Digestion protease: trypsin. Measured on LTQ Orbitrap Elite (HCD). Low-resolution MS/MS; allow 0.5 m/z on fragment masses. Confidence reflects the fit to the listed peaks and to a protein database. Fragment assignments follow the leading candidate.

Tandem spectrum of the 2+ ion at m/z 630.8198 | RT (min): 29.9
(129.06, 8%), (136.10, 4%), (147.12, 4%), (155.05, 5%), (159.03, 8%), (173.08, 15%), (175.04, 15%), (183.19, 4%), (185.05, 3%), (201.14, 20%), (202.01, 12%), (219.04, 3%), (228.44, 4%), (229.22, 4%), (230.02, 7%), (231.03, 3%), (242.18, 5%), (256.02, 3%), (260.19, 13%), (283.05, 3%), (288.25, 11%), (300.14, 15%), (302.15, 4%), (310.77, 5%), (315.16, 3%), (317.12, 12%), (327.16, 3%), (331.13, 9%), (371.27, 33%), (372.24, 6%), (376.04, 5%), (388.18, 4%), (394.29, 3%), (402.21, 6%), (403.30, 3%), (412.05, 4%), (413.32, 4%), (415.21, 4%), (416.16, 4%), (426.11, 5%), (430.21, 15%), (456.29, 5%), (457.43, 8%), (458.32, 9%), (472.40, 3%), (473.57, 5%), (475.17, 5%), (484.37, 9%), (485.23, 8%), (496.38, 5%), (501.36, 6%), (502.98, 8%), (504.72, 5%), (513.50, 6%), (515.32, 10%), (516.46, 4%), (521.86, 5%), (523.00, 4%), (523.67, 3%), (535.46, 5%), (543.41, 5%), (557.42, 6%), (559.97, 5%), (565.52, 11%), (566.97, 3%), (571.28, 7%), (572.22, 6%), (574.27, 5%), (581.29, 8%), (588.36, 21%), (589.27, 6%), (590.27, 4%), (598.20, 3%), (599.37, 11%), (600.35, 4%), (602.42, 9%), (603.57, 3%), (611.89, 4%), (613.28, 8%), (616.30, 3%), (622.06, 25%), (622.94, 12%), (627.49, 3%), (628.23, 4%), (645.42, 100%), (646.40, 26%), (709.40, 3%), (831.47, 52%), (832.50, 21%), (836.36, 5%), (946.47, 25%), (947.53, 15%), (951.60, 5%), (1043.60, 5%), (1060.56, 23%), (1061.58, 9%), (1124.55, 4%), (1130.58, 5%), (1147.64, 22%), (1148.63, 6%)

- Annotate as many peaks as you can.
  y1 +R	175.04
y2 +I	288.25
y4 +NV	501.36
y5 +S	588.36
y6 +G	645.42
y7 +W	831.47
y8 +D	946.47
y9 +N	1060.56
y10 +S	1147.64
b2 +LS	201.14
b3 +N	315.16
b4 +D	430.21
b5 +W	616.30
y4-NH3	484.37
y9-NH3	1043.60
y10-NH3	1130.58
y10-H2O²⁺	565.52
b2-H2O	183.19
b5-H2O	598.20
a2	173.08
a4	402.21
precursor-H2O²⁺	622.06
imm. W	159.03
y5 M+1	589.27
y6 M+1	646.40
y7 M+1	832.50
y8 M+1	947.53
y9 M+1	1061.58
y10 M+1	1148.63

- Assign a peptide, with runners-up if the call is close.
  LSNDWGSNVIR, probability 0.99